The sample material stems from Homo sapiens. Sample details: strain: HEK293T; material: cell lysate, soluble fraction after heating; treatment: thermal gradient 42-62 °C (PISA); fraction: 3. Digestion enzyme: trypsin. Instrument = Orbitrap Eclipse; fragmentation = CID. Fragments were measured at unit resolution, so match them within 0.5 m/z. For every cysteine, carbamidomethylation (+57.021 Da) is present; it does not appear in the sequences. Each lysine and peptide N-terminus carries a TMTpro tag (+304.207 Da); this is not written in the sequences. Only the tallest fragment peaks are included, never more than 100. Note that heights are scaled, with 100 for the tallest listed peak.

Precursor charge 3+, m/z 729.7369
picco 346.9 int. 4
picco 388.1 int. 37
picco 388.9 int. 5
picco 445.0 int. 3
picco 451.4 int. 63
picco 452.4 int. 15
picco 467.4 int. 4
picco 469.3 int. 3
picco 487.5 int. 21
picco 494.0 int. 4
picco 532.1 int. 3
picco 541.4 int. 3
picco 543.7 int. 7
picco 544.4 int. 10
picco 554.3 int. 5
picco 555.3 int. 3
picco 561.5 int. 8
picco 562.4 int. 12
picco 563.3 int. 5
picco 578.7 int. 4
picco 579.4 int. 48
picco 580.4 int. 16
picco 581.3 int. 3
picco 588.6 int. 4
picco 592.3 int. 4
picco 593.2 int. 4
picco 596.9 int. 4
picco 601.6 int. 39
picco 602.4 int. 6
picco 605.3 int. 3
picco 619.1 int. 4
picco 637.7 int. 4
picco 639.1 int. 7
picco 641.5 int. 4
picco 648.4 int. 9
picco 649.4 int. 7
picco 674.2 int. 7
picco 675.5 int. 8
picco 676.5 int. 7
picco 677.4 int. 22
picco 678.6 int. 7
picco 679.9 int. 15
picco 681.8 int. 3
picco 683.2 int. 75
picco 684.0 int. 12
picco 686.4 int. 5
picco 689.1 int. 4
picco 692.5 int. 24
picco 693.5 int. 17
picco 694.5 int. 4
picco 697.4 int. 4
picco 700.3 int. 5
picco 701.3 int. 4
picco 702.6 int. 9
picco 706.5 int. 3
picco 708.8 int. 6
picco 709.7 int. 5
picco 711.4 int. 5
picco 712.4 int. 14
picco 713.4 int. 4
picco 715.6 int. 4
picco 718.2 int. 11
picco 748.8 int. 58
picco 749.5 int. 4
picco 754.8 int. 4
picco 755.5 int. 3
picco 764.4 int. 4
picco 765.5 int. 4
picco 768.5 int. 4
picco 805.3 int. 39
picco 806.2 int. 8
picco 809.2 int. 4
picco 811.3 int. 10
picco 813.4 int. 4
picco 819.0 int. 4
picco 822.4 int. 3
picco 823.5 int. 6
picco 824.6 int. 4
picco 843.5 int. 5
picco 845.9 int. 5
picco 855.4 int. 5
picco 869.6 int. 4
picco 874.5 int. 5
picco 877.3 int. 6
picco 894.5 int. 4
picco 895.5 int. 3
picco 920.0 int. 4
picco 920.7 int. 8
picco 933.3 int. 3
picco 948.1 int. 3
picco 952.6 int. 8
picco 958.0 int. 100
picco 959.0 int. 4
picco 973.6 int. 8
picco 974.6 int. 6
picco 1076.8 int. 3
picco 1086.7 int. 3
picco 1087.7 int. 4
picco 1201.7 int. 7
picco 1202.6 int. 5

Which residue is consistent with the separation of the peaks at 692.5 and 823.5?
The gap amounts to 131.0; the matching residue is methionine (M) at residue mass 131.0.

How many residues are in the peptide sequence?
13 residues.

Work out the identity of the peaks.
451.4 y1 +K, 579.4 y2 +Q, 692.5 y3 +L, 823.5 y4 +M, 648.4 b3 +QQS, 874.5 b5 +PE, 973.6 b6 +V, 487.5 b6²⁺, 1086.7 b7 +L, 1201.7 b8 +D, 601.6 b8²⁺, 683.2 b9²⁺ +Y, 748.8 b10²⁺ +M, 805.3 b11²⁺ +L, 562.4 y2-NH3, 675.5 y3-NH3, 452.4 y1 13C, 563.3 y2-NH3 13C, 580.4 y2 13C, 824.6 y4 13C, 974.6 b6 13C, 1202.6 b8 13C

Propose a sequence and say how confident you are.
QQSPEVLDYMLQK 0.99